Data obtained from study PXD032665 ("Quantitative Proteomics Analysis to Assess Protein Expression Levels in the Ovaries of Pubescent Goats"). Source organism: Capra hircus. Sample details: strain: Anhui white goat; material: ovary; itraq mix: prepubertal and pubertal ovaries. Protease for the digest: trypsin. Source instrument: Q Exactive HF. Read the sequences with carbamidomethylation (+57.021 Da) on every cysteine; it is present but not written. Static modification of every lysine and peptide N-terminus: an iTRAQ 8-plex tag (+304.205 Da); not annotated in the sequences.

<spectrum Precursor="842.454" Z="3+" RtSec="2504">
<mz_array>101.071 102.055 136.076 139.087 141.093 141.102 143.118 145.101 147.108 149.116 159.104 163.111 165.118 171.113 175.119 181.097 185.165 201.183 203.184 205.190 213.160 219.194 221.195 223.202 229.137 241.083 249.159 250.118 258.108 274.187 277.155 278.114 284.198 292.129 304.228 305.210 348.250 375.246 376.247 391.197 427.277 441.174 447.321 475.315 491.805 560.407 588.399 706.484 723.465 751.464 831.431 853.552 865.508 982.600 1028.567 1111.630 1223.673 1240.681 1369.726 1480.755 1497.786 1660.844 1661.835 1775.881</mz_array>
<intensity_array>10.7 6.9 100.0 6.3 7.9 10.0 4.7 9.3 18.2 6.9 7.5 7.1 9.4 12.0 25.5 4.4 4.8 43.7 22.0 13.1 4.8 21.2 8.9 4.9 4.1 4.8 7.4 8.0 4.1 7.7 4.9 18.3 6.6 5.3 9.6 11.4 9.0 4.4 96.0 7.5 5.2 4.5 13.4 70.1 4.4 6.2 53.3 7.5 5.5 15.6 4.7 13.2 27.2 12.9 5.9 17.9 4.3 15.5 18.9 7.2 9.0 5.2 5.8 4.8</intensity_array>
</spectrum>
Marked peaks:
y1 175.119
y2 274.187
y3 706.484
y4 853.552
y4^2 427.277
y5 982.600
y5^2 491.805
y6 1111.630
y7 1240.681
y8 1369.726
y9 1497.786
y10 1660.844
b1 376.247
b2 475.315
b3 588.399
b4 751.464
b5 865.508
b6 1028.567
y7-NH3 1223.673
y9-NH3 1480.755
a1 348.250
a2 447.321
a3 560.407
a4 723.465
internal VL-CO 185.165
internal VL 213.160
internal LY-CO 249.159
internal YN-CO 250.118
internal QE 258.108
internal LY 277.155
internal YN 278.114
internal YQ 292.129
internal LYN 391.197
internal YNY 441.174
imm(Q) 101.071
imm(E) 102.055
imm(Y) 136.076
cleaved tag 305.210
y10+i 1661.835
Match: AVLYNYQEEEEFKVR (99%)
Modified residues: only the fixed ones
Theoretical neutral mass: 2524.3423 Da
Bond coverage: 14 of 14
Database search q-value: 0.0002